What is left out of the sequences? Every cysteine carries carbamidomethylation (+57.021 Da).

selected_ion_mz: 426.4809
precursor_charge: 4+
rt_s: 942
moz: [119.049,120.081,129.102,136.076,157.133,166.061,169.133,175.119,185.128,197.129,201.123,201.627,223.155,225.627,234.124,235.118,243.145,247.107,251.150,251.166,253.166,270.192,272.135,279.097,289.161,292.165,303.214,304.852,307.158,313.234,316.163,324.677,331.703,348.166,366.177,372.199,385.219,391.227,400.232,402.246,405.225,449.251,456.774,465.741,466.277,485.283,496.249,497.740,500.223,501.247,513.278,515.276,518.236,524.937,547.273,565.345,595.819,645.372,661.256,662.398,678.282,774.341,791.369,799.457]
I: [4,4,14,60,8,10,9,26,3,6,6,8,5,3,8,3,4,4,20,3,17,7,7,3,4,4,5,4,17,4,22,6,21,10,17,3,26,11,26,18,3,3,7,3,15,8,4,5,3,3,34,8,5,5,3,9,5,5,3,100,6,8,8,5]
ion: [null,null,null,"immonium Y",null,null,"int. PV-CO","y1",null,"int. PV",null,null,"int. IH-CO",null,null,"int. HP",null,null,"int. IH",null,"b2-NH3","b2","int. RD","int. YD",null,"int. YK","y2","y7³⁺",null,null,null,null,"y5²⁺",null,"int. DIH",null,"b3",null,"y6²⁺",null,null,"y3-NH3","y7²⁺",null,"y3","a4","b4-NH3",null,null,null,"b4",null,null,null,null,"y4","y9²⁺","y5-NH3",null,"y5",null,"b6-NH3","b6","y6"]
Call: LRDQYDIHPVYKR - 0.99
Chemical formula: C77H119N23O21; Monoisotopic mass: 1701.8951 Da; Error: -0.3 ppm; From protein: Carbamoyl phosphate synthase large chain (carB, B6END0); Position in protein: 516-528; Taxon: Aliivibrio salmonicida; Observed mass: 1701.894 Da

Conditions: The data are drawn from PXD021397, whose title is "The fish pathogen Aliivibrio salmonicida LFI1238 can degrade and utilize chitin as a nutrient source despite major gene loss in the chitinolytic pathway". The sample material stems from Aliivibrio salmonicida LFI1238. Experimental condition: strain: LFI1238; medium: minimal medium with 1% beta-chitin as sole carbon source; time: mid-exponential phase. Peptides were generated by digestion with trypsin. Acquisition: HCD on Q Exactive.